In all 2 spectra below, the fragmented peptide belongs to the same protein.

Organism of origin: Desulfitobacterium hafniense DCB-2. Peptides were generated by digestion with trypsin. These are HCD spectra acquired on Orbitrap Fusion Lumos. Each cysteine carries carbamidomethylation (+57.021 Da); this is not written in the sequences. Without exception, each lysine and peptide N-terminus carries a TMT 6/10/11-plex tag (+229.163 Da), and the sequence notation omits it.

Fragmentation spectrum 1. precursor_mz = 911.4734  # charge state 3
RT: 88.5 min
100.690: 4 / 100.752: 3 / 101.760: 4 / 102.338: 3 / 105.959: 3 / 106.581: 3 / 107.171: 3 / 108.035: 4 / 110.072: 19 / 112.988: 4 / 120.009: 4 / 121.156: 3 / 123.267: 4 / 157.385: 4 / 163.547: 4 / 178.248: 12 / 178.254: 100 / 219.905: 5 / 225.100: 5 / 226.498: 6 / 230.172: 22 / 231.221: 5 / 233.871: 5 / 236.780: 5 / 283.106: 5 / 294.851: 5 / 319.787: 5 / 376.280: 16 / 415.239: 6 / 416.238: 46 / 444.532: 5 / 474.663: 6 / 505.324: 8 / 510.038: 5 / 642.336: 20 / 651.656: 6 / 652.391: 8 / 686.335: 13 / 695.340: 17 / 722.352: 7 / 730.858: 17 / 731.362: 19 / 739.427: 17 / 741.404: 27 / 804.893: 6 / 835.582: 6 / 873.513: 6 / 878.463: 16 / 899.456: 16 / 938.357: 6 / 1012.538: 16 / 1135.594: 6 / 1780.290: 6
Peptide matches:
1) ADPEVHGTHSEAFIICSFEK [very strong]
Assignments: y1 +K = 376.280, y2 +E = 505.324, y3 +F = 652.391, y4 +S = 739.427, y5 +C = 899.456, y6 +I = 1012.538, b2 +AD = 416.238, b4 +PE = 642.336, b5 +V = 741.404, b6 +H = 878.463, b11^2+ = 695.340, b12^2+ +A = 730.858, b11-18^2+ = 686.335, int HS = 225.100, immonium H = 110.072, cleaved tag = 230.172, b12^2+ isotope = 731.362

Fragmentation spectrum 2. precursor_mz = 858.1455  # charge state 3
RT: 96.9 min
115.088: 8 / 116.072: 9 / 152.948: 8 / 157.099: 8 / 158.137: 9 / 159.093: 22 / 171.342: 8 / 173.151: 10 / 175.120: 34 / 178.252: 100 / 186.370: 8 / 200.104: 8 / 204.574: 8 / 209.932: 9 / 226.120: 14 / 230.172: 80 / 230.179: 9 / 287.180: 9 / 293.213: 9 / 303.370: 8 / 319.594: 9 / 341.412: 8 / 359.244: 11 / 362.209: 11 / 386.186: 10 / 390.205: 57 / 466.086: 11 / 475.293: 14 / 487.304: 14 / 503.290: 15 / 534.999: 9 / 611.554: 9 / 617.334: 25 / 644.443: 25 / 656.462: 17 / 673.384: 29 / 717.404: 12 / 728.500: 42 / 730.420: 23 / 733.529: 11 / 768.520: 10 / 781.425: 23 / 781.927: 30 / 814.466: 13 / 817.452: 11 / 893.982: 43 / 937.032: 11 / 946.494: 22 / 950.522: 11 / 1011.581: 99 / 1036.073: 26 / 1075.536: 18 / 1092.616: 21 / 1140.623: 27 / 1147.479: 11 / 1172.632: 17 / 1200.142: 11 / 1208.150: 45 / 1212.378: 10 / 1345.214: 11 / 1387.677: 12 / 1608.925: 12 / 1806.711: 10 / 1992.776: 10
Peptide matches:
1) CINLSEEKEPQIWQAIR [very strong]
Assignments: y1 +R = 175.120, y3 +AI = 359.244, y4 +Q = 487.304, y5 +W = 673.384, y8 +PQI = 1011.581, y9 +E = 1140.623, b1 +C = 390.205, b2 +I = 503.290, b3 +N = 617.334, b4 +L = 730.420, b5 +S = 817.452, b6 +E = 946.494, b7 +E = 1075.536, b9^2+ +KE = 781.425, b11^2+ +PQ = 893.982, b12^2+ +I = 950.522, y11-18 = 1608.925, a1 = 362.209, a2 = 475.293, int QA = 200.104, int PQ = 226.120, int WQA = 386.186, immonium W = 159.093, cleaved tag = 230.172, b9^2+ isotope = 781.927

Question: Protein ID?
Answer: Phosphoenolpyruvate carboxykinase (ATP) (pckA, B8FZX0).

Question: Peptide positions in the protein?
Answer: ADPEVHGTHSEAFIICSFEK (149-168), CINLSEEKEPQIWQAIR (260-276).

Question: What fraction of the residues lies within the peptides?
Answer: Coverage: 37 of 513 residues, 7%.